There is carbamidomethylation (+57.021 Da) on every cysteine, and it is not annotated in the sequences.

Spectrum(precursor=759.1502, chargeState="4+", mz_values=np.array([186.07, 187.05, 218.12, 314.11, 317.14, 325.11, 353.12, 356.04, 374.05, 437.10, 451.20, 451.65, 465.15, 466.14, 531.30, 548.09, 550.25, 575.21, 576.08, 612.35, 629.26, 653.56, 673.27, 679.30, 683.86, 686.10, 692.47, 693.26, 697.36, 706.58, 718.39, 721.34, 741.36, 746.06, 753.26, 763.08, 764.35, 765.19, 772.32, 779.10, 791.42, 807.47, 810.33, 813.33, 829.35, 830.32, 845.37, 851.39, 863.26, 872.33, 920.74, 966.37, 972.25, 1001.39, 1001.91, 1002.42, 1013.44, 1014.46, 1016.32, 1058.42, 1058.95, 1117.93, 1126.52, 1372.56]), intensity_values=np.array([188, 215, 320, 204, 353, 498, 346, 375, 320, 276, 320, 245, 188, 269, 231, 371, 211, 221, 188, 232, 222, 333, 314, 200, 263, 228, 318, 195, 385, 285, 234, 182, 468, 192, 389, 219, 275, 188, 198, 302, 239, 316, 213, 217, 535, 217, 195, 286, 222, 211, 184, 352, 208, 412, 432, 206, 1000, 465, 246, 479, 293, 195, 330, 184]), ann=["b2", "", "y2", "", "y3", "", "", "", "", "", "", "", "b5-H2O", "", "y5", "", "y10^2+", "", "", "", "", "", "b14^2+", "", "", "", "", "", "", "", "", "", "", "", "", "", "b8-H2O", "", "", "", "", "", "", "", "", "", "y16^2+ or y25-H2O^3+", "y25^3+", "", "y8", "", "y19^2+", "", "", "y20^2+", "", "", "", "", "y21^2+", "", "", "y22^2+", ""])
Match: QGAILIDAHLAGNAAGVTCTARPEDTIVAK
Estimated probability: 90%
Could also be: none
Elemental formula: C129H217N39O43S | Precursor mass error: +0.1 ppm | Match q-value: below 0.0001 | Species: Trichodesmium erythraeum | Order not shown by the fragments: Q1-G2, A3-L5, I6-A8, G12-A14, A15-T20, A21-R22, P23-D25, T26-I27, A29-K30

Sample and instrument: Derived from Trichodesmium erythraeum IMS101. Sample details: strain: IMS101. Proteins were subjected to digestion with trypsin. Mass spectrometer used: Orbitrap Fusion. Fragment tolerance: 0.5 m/z.